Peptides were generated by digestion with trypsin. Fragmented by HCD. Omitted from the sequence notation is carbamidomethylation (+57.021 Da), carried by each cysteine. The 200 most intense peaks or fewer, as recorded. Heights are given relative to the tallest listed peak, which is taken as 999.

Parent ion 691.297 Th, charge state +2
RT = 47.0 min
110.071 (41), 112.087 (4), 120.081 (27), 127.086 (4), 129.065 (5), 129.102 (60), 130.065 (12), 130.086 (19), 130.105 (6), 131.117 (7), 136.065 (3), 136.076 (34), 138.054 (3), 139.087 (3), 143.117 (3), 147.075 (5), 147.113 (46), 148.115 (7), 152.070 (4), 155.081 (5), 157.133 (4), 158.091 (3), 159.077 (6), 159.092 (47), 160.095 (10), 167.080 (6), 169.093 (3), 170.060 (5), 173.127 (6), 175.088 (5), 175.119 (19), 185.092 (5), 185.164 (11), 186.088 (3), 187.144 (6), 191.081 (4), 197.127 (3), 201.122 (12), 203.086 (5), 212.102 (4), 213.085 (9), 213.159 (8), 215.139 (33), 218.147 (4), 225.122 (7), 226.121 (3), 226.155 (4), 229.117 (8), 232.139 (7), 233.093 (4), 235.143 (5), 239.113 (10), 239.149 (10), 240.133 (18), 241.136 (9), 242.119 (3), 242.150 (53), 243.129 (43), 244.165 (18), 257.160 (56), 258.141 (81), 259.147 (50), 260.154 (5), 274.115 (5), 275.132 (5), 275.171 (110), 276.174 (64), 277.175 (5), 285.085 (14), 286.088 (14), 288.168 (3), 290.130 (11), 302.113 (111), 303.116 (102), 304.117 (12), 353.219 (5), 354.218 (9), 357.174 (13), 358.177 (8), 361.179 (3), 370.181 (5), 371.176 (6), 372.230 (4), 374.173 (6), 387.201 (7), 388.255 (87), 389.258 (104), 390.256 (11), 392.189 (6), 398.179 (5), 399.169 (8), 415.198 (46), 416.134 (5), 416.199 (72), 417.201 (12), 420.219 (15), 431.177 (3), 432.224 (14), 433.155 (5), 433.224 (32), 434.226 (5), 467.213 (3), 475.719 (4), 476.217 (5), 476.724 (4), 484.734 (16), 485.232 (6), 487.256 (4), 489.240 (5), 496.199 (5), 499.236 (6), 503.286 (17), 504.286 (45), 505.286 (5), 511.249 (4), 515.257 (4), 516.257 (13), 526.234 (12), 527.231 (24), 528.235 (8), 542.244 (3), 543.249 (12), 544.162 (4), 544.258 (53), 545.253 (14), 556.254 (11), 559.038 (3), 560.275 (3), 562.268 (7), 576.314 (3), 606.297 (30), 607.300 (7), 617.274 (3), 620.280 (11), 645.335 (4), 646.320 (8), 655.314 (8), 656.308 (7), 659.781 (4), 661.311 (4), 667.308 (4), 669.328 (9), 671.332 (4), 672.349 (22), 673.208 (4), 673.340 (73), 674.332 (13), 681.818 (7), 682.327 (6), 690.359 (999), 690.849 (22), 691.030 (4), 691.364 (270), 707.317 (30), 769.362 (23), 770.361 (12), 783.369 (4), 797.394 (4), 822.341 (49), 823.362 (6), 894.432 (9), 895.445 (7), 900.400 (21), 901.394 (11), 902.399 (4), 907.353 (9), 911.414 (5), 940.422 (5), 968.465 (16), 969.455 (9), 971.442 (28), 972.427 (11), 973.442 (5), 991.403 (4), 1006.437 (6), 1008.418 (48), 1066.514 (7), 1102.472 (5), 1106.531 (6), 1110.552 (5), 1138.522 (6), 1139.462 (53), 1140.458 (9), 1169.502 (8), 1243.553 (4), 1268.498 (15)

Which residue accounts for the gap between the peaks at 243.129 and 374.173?
Delta = 131.044; match: methionine (M) (residue mass 131.040).

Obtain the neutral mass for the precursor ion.
1380.579 Da, from (m/z − 1.00728) × 2.

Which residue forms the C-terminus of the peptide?
Arginine, R.

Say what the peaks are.
* 112.09 = immonium R-NH3
* 158.09 = y1-NH3
* 159.09 = immonium W
* 160.10 = immonium W 13C
* 175.12 = y1
* 215.14 = a2
* 225.12 = b2-H2O
* 232.14 = y2
* 243.13 = b2
* 361.18 = y3
* 374.17 = b3
* 489.24 = y4
* 496.20 = y8-NH3++
* 542.24 = b4-H2O
* 620.28 = y5
* 707.32 = y6
* 822.34 = y7
* 991.40 = y8-NH3
* 1008.42 = y8
* 1139.46 = y9
* 1140.46 = y9 13C
* 1268.50 = y10

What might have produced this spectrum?
IEMWDSMQEGR - 99%

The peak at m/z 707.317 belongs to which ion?
m/z 707.317 is assigned as y6, that is, the last 6 residues (SMQEGR), charge 1+.

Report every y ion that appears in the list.
y1, y2, y3, y4, y5, y6, y7, y8, y9 and y10.

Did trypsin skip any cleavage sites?
No site was missed.